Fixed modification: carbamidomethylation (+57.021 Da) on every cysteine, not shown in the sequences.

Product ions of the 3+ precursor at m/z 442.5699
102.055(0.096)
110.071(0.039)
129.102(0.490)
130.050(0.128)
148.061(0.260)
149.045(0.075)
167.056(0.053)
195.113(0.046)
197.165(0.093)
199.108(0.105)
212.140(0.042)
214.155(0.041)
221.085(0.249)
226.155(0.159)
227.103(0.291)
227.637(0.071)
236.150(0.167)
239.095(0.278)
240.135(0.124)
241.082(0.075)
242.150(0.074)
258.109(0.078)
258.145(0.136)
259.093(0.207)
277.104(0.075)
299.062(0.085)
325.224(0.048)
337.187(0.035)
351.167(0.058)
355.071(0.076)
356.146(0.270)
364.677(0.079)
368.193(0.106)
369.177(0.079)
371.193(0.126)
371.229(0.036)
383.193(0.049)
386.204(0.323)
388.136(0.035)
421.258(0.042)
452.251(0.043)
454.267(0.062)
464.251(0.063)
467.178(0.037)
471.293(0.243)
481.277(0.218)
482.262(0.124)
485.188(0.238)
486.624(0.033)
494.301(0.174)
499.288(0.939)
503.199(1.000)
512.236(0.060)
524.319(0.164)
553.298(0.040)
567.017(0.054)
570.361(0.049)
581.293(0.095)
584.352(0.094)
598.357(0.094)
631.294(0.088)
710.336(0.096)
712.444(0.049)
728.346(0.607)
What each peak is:
503.199 y4
499.288 b4
728.346 y6
386.204 b3
227.103 internal PE
356.146 internal PEE
148.061 y1
471.293 a4
485.188 y4-H2O
481.277 b4-H2O
259.093 y2-H2O
226.155 internal PK
258.145 b2
130.050 y1-H2O
371.193 internal EQI
240.135 b2-H2O
482.262 b4-NH3
368.193 b3-H2O
199.108 internal PE-CO
710.336 y6-H2O
102.055 Imm-E
581.293 internal PKPEE
598.357 b5
631.294 y5
369.177 b3-NH3
364.677 y6++
258.109 internal EQ
277.104 y2
242.150 internal QI
570.361 a5
325.224 internal VPK
452.251 internal PKPE
214.155 internal QI-CO
388.136 y3-H2O
Likeliest peptide: KEQIVPKPEEE 0.99
Modified residues: none
Chemical formula: C58H96N14O21
Calculated monoisotopic mass: 1324.6874 Da
Intensity explained: 70%
Bonds covered: 8 of 10
Residues whose order the peaks leave open: K1-E2, P8-E9

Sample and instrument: Derived from Homo sapiens. The study examines how ACAD10 and ACAD11 metabolize 4-hydroxy fatty acids and how ACAD10 is internally cleaved during maturation. This dataset contains proteomic analysis of HA-tagged ACAD10 pulled down from HepG2 cells, used to map the internal cleavage site of ACAD10 by searching with trypsin or GluC (semi-specific) digestion settings. The sample: material: cell lysate affinity pull-down; extract: anti-HA pull-down. Digestion: Glu-C. The measurements used Orbitrap Fusion Lumos as the mass spectrometer and HCD for fragmentation.